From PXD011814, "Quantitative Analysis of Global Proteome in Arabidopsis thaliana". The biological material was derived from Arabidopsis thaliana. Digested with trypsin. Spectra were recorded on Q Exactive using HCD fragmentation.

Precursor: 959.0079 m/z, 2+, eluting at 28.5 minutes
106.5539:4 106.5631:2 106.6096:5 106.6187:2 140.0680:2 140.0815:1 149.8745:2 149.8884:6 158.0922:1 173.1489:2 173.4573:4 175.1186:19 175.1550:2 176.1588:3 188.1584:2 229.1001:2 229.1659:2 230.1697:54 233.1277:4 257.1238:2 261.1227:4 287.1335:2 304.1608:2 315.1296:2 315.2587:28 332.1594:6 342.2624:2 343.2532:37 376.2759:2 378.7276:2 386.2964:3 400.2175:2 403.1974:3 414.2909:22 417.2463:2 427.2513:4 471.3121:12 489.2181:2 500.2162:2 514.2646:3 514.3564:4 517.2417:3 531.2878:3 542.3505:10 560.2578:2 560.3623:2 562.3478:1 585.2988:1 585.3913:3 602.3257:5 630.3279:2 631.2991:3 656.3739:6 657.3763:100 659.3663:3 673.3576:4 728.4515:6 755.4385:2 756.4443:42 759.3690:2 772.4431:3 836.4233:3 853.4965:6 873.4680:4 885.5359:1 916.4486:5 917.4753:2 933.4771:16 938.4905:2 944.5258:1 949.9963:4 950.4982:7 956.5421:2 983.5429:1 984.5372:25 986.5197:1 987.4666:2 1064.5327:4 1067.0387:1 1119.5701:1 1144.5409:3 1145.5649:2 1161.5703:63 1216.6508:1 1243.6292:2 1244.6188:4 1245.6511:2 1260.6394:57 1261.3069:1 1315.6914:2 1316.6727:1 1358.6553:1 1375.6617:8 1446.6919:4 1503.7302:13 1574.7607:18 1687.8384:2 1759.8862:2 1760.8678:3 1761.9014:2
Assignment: [TMT6plex]-IAGADVPMPYAANLER
Est. probability: 0.99
Modifications: a TMT 6/10/11-plex tag on the N-terminus
Formula: C82[13C]4H138N21[15N]O25S
Calculated mass: 1916.0029 Da
Measured neutral mass: 1916.001 Da
Assignments: b5 (657.3763); y10 (1161.5703); y11 (1260.6394); cleaved tag (230.1697); b6 (756.4443); b1 (343.2532); a1 (315.2587); b8 (984.5372); b2 (414.2909); y1 (175.1186); y15 (1574.7607); y8 (933.4771); y14 (1503.7302); b3 (471.3121); b4 (542.3505); y12 (1375.6617); prec-NH3^2 (950.4982); a6 (728.4515); b7 (853.4965); internal PYA (332.1594); y8-NH3 (916.4486); y5 (602.3257); a4 (514.3564); internal PY-CO (233.1277); y6 (673.3576); prec-H2O^2 (949.9963); y13 (1446.6919); internal PY (261.1227); y10-NH3 (1144.5409); y4 (531.2878); internal PYAA (403.1974); y4-NH3 (514.2646); a2 (386.2964); internal PYAAN (517.2417); y7 (836.4233); a8 (956.5421); b11 (1315.6914); internal PM (229.1001); y2-NH3 (287.1335); y3 (417.2463); internal AGAD (315.1296); internal PMPY (489.2181); internal AAN (257.1238); y3-NH3 (400.2175); y2 (304.1608); internal PYAANL (630.3279); y1-NH3 (158.0922); y5-NH3 (585.2988)